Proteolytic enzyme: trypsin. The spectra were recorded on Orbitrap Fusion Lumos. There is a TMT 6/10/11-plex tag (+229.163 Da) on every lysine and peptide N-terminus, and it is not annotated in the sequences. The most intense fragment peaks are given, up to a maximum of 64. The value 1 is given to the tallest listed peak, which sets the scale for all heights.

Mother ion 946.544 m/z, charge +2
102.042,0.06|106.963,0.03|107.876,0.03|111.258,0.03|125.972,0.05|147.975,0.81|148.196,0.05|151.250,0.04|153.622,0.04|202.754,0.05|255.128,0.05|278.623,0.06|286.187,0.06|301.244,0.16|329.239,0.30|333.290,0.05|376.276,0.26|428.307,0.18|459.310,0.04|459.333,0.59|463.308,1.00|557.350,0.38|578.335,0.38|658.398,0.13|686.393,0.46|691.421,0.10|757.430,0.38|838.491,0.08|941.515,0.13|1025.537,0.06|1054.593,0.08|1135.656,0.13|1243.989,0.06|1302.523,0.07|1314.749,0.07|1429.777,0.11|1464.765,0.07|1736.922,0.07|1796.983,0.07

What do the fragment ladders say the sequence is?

The precursor's neutral mass is 1891.073 Da, given m/z 946.544 and charge 2+.

y series, C-terminal residue first, counted from water plus a proton (19.018):
y1 376.276: +357.258 = K(+229.16)
y2 463.308: +87.032 = S
y3 578.335: +115.027 = D
y4 691.421: +113.086 = L/I
y5 838.491: +147.070 = F
y? 1135.656: +297.165 = a gap that this step does not resolve
The gap from the last y ion to the whole peptide (MH+) is 756.42, which corresponds to a gap that this step does not resolve

For the b series, read from the N-terminus and start from a proton (1.007):
b1 329.239: +328.232 = V with the terminal +229.16
b2 428.307: +99.068 = V
b3 557.350: +129.043 = E
b4 686.393: +129.043 = E
b5 757.430: +71.037 = A
b7 941.515: +184.085 = a gap that could be P + S
b8 1054.593: +113.078 = L/I
b10 1314.749: +260.156 = a gap that could be F + L/I
b11 1429.777: +115.028 = D
From: last b ion; to: whole peptide (MH+ - H2O); difference: 444.29 = a gap that could be K(+229.16) + S

Together the steps give VVEEA<gap 184.085>LFLDSK, with each open stretch written as its mass. L = Leu or Ile.

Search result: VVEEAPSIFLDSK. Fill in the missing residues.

184.085: PS, 184.085 by calculation
Total: 1891.071 Da calculated, 1891.073 Da from the precursor.

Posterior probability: 99%
Peak labels: a1 301.244, b1 329.239, y1 376.276, b2 428.307, y2 463.308, b3 557.350, y3 578.335, a4 658.398, b4 686.393, y4 691.421, b5 757.430, y5 838.491, b7 941.515, b8 1054.593, y8 1135.656, b10 1314.749, b11 1429.777